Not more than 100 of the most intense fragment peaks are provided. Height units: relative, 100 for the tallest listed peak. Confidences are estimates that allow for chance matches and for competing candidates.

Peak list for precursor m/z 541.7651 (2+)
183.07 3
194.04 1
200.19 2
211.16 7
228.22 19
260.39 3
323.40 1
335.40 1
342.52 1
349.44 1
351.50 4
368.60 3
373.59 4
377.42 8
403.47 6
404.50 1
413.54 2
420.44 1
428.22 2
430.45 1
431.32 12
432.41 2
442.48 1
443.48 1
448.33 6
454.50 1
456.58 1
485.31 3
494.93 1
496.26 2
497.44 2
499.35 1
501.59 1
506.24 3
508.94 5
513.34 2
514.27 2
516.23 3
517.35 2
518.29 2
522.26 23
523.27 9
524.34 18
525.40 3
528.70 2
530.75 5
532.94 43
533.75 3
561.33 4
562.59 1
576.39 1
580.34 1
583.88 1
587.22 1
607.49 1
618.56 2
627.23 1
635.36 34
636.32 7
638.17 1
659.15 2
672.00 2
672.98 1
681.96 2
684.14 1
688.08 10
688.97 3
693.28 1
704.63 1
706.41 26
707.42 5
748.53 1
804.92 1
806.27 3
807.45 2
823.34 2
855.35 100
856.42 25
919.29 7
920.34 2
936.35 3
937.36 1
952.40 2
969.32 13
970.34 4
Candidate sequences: {"LNC[Methylthio]ALC[Methylthio]LLK": 0.99}
PTMs: methylthio (MMTS) blocking on C3 and methylthio (MMTS) blocking on C6 | Calculated mass: 1081.5156 Da | Error: +0.0 ppm | Matched intensity: 74% | Source protein: peptidylprolyl isomerase (BEMITA_LOCUS3226, A0A9P0C9I0)
Fragment ions: 260.39 -> y2 | 522.26 -> y4 | 635.36 -> y5 | 706.41 -> y6 | 855.35 -> y7 | 428.22 -> y7^2+ | 969.32 -> y8 | 485.31 -> y8^2+ | 228.22 -> b2 | 377.42 -> b3 | 448.33 -> b4 | 561.33 -> b5 | 823.34 -> b7 | 936.35 -> b8 | 211.16 -> b2-NH3 | 431.32 -> b4-NH3 | 806.27 -> b7-NH3 | 919.29 -> b8-NH3 | 532.94 -> p-H2O^2+ | 432.41 -> b4-NH3 isotope | 523.27 -> y4 isotope | 636.32 -> y5 isotope | 707.42 -> y6 isotope | 807.45 -> b7-NH3 isotope | 856.42 -> y7 isotope | 920.34 -> b8-NH3 isotope | 937.36 -> b8 isotope | 970.34 -> y8 isotope

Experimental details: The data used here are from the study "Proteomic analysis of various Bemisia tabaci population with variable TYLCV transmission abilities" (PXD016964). Species: Bemisia tabaci. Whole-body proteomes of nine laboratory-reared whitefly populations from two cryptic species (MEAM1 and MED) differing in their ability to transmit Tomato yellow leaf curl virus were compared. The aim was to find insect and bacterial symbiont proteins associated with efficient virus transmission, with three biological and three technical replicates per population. Sample conditions: material: whole adult insects; medium: cotton seedlings. The protease here was trypsin. The instrument was LTQ Orbitrap Velos. Fragments were measured at unit resolution, so match them within 0.5 m/z.